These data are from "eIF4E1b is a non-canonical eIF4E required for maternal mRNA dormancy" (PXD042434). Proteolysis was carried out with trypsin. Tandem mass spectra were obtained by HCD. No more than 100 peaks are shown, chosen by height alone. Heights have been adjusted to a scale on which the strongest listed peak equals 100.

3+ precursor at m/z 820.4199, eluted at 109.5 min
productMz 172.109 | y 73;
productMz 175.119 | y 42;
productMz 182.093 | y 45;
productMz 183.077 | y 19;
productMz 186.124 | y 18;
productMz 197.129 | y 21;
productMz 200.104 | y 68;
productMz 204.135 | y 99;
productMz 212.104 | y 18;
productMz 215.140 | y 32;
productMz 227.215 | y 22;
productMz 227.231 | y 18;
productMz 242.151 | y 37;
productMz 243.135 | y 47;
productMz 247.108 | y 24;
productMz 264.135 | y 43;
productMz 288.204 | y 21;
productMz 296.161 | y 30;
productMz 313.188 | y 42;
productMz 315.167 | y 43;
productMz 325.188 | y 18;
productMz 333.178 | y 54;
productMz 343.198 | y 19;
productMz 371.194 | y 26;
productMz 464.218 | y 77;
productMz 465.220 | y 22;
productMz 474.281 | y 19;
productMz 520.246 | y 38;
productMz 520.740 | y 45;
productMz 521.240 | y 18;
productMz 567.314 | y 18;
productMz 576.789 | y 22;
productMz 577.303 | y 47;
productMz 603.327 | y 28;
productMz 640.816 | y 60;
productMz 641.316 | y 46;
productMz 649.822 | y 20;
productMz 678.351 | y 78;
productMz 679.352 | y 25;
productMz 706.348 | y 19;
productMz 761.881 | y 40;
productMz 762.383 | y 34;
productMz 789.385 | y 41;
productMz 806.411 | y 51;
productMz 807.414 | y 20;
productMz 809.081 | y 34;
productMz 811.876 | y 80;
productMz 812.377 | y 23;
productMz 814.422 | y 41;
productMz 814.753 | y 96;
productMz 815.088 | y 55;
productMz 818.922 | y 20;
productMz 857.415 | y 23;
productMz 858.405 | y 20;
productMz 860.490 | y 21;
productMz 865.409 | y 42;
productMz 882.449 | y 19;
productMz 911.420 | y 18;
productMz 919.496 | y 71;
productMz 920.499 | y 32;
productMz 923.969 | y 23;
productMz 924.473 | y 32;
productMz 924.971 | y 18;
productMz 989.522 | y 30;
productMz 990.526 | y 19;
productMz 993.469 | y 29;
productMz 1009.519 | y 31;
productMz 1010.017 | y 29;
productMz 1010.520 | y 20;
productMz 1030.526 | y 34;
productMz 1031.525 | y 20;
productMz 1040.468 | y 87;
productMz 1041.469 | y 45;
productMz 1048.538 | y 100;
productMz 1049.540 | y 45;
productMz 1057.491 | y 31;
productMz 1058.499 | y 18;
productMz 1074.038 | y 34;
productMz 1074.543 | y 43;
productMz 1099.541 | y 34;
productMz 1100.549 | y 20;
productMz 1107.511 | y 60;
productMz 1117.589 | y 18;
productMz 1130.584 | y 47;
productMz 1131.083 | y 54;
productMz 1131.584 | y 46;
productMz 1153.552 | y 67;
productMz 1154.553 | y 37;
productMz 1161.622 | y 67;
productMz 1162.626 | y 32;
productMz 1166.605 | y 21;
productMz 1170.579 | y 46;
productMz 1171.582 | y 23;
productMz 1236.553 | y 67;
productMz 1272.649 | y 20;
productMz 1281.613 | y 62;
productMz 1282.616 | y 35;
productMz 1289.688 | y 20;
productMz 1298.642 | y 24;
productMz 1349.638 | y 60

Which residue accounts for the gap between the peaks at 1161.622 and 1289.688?
The interval measures 128.066 and matches glutamine (Q), residue mass 128.059.

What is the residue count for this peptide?
The peptide is 21 residues long.

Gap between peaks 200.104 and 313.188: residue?
Gap of 113.084 observed, consistent with residue mass 113.084 for leucine or isoleucine (L/I).

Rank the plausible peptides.
QALESERNELQIELQTLMQ(deam)GK
ID confidence: 99%

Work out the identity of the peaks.
172.109 → a2
182.093 → b2-H2O
183.077 → b2-NH3
186.124 → y2-H2O
197.129 → int(TL-H2O)
200.104 → b2
204.135 → y2
215.140 → int(TL)
242.151 → int(LQ)
243.135 → int(LE)
296.161 → b3-NH3
313.188 → b3
315.167 → y3-H2O
325.188 → int(LQT-H2O)
333.178 → y3
343.198 → int(LQT)
371.194 → int(ELQ)
464.218 → y4
465.220 → y4 iso1
520.246 → b9-H2O²⁺
520.740 → b9-NH3²⁺
521.240 → b9-NH3²⁺ iso1
576.789 → b10-H2O²⁺
577.303 → y5
640.816 → b11-H2O²⁺
641.316 → b11-H2O²⁺ iso1
649.822 → b11²⁺
678.351 → y6
679.352 → y6 iso1
761.881 → b13-H2O²⁺
762.383 → b13-H2O²⁺ iso1
789.385 → y7-NH3
806.411 → y7
807.414 → y7 iso1
814.422 → parent-H2O³⁺
814.753 → parent-NH3³⁺
815.088 → parent-NH3³⁺ iso1
882.449 → b15-H2O²⁺
911.420 → b8-NH3
919.496 → y8
920.499 → y8 iso1
989.522 → b17-H2O²⁺
1009.519 → y17²⁺
1010.017 → y17²⁺ iso1
1010.520 → y17²⁺ iso2
1030.526 → y9-H2O
1031.525 → y9-H2O iso1
1040.468 → b9-NH3
1041.469 → b9-NH3 iso1
1048.538 → y9
1049.540 → y9 iso1
1057.491 → b9
1058.499 → b9 iso1
1074.038 → y18²⁺
1074.543 → y18²⁺ iso1
1130.584 → y19²⁺
1131.083 → y19²⁺ iso1
1131.584 → y19²⁺ iso2
1153.552 → b10-NH3
1154.553 → b10-NH3 iso1
1161.622 → y10
1162.626 → y10 iso1
1170.579 → b10
1171.582 → b10 iso1
1272.649 → y11-NH3
1281.613 → b11-NH3
1282.616 → b11-NH3 iso1
1289.688 → y11
1298.642 → b11

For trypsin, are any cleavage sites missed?
1, namely after R7.

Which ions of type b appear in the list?
b2, b3, b9, b10 and b11.

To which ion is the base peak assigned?
At m/z 1048.538: y9, corresponding to the last 9 residues (ELQTLMQGK), charge 1+.

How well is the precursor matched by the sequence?
The error is +0.2 ppm relative to the theoretical m/z of 820.4197.